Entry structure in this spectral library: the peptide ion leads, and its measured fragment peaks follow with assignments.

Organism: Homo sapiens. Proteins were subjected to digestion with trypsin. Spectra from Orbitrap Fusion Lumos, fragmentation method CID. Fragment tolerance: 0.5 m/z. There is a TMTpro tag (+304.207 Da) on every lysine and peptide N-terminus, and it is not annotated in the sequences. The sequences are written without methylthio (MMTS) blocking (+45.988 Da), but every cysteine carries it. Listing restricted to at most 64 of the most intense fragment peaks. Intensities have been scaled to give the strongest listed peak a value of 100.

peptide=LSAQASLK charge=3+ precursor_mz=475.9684
282.7 5
285.2 10
305.2 4
307.3 4
325.2 7
348.3 7
352.7 11 b4 2+ or y4-H2O 2+
361.4 7
370.5 4
374.1 4
376.3 9
377.3 11
382.3 4
387.3 4
388.4 30 b5 2+
393.3 6
402.4 4
404.3 4
405.2 4
416.5 5
418.4 7 b1
419.3 10
420.8 4
421.9 4
422.8 50 b6-H2O 2+
423.9 4
427.2 5
430.0 5
431.0 4
431.8 25 b6 2+
432.4 12
433.4 6
440.4 6
441.3 6
443.7 6
444.3 14
445.4 9
446.4 4
448.3 14
450.4 9
451.3 100 y1
452.3 20 y1 iso1
453.5 4
454.5 6
458.2 34
459.3 51
461.9 14
464.1 12
465.1 4
466.0 4
467.1 34
470.0 90 p-H2O 3+
479.6 19 b7-H2O 2+
487.6 4
488.4 40 b7 2+
508.2 5
548.4 5 a3
564.4 13 y2
626.4 11
633.5 5 y3-H2O
651.4 7 y3
795.4 4
844.4 14 b6-H2O
845.5 4 b6-H2O iso1
Posterior probability: 95%

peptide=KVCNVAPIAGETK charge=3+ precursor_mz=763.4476
418.9 3
451.3 9 y1
452.2 7
493.2 3 b3 2+
510.3 9 y7 2+
511.2 4
550.4 8
552.3 14 y2
585.8 5
599.9 25 b5 2+
635.4 100 b6 2+
660.5 3
666.4 3
667.4 4
674.5 3
681.5 6 y3
683.7 5
698.3 3
701.2 3
713.0 3
727.3 3
728.4 4
731.7 6
737.4 3 b1
738.4 26 y4
739.6 6
740.6 19 b8 2+
741.7 4
745.4 6
749.3 9
751.1 5
752.5 5
754.4 17
776.0 21 b9 2+
804.5 10 b10 2+
809.4 20 y5
810.5 7 y5 iso1
859.5 4
869.2 14 b11 2+
871.4 4
896.4 3
914.1 3
919.7 6
922.5 3 y6
975.2 3
987.1 3
1019.5 49 y7
1020.6 9 y7 iso1
1030.2 5
1064.3 7
1065.0 8
1065.9 5
1067.1 22
1068.1 3
1072.4 3
1090.5 10 y8
1198.6 3 b5
1269.7 9 b6
1270.6 5 b6 iso1
1296.6 3
1365.6 8
1369.6 6
1370.7 4
1371.7 5
Posterior probability: 99%

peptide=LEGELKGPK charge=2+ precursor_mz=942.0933
388.3 11
418.3 11 b1
451.3 17 y1
546.5 6
547.4 36 b2
548.3 23 y2
604.4 5 b3
605.4 54 y3
606.3 9 y3 iso1
669.0 13 y7 2+
699.9 8
702.8 6
733.4 26 b4
790.0 17
817.4 10
840.4 8
846.5 21 b5
847.2 7
853.0 9
884.5 5
893.2 8
906.3 7
907.4 5
909.9 9
912.4 6
913.9 8
924.6 7
933.1 48 p-H2O 2+
984.1 9
993.2 10
1037.7 22 y4
1038.6 7 y4 iso1
1124.7 6
1150.7 20 y5
1176.5 6
1187.8 5
1250.7 10
1260.5 6
1278.8 100 b6
1279.8 27 y6
1281.0 7
1332.9 8
1335.7 50 b7
1336.8 63 y7
1337.7 12 y7 iso1
1465.8 31 y8
1466.8 9 y8 iso1
1467.7 5
1578.9 15
1651.1 7
1652.2 5
1654.0 19
1655.2 16
1704.8 5
1711.0 7
1722.0 22
1722.9 83
1724.0 36
1725.0 37
1725.9 13
1727.0 29
1728.0 63
1729.0 73
1730.0 20
Posterior probability: 99%